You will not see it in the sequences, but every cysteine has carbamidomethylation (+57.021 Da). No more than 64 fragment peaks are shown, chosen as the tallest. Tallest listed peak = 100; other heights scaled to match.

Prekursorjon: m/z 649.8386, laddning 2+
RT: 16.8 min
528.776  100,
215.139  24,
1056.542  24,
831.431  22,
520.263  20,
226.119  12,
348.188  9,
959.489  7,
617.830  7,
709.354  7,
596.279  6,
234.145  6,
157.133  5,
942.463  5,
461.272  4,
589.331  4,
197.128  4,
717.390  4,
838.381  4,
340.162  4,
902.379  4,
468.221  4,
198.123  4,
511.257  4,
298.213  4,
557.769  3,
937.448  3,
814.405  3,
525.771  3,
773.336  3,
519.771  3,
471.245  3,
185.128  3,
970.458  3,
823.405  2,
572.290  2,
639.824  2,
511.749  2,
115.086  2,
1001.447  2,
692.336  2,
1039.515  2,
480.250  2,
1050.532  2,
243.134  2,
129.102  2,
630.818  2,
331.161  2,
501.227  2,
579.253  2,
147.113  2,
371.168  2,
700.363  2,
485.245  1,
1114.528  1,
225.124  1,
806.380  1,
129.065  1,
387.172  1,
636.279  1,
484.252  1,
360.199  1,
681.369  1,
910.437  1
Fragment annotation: 147.113: y1, 234.145: y2, 348.188: y3, 461.272: y4, 589.331: y5, 717.390: y6, 831.431: y7, 959.489: y8, 480.250: y8++, 1056.542: y9, 528.776: y9++, 243.134: b2, 129.102: y1-H2O, 331.161: y3-NH3, 700.363: y6-NH3, 814.405: y7-NH3, 942.463: y8-NH3, 471.245: y8-H2O++, 1039.515: y9-NH3, 519.771: y9-H2O++, 520.263: y9-NH3++, 225.124: b2-H2O, 692.336: b6-H2O, 215.139: a2, 198.123: internal-PQ-CO, 226.119: internal-PQ, 340.162: internal-PQN, 371.168: internal-QNQ, 468.221: internal-PQNQ, 484.252: internal-NQQI, 596.279: internal-PQNQQ
Sequence: EIPQNQQINSK (prob. 0.99)
Formula: C54H91N17O20
Mass error: +0.0 ppm
Bond coverage: 9 of 10
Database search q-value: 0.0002
Precursor neutral mass: 1297.663 Da

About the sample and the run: Origin (species): Lathyrus oleraceus. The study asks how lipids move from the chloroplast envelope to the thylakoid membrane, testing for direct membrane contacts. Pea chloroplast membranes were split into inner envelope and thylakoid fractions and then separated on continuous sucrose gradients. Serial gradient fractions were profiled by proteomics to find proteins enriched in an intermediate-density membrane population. Conditions of this sample: material: chloroplast membrane fraction; extract: sucrose gradient membrane fraction, in-gel tryptic digest. Protein digestion was performed with trypsin. What were the spectra measured on? Orbitrap Eclipse.